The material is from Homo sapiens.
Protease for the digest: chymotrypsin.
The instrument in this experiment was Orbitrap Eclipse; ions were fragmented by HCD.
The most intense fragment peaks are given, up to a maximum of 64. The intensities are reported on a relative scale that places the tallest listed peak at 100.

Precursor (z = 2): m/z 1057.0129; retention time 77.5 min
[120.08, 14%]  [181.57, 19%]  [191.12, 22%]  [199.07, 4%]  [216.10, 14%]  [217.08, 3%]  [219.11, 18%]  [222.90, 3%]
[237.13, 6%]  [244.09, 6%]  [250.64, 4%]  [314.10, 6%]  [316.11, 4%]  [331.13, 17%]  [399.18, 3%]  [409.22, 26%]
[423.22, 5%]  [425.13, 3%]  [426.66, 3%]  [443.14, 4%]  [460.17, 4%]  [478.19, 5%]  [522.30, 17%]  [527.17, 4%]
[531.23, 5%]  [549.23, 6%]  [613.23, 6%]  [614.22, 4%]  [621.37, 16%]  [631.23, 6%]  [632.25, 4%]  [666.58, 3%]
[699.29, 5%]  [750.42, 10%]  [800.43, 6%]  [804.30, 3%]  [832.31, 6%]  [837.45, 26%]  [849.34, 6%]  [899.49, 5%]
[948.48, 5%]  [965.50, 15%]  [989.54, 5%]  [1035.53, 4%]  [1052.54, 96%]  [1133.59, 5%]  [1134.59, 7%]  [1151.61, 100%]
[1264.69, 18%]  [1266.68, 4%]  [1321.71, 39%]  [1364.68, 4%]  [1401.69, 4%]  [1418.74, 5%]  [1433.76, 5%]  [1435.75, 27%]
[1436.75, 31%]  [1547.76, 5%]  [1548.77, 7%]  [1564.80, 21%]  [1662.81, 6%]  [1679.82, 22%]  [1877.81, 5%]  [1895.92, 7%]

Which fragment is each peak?
imm. F (120.08) | a2 (191.12) | int SE-H2O (199.07) | int SQ (216.10) | int SE (217.08) | b2 (219.11) | int QD (244.09) | int SQD (331.13) | y3 (409.22) | int FSQD (478.19) | y4 (522.30) | b5 (549.23) | y5 (621.37) | y6 (750.42) | b8-NH3 (832.31) | y7 (837.45) | b8 (849.34) | y8-NH3 (948.48) | y8 (965.50) | y9 (1052.54) | y10-H2O (1133.59) | y10-NH3 (1134.59) | y10 (1151.61) | y11 (1264.69) | y12 (1321.71) | y13-NH3 (1418.74) | y13 (1435.75) | y13 iso1 (1436.75) | y14-NH3 (1547.76) | y14-NH3 iso1 (1548.77) | y14 (1564.80) | y15-NH3 (1662.81) | y15 (1679.82)

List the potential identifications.
AFSQDENGIVSQSEVIRAY (confidence 0.99)

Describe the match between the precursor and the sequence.
The expected m/z is 1057.0135, making the error -0.5 ppm.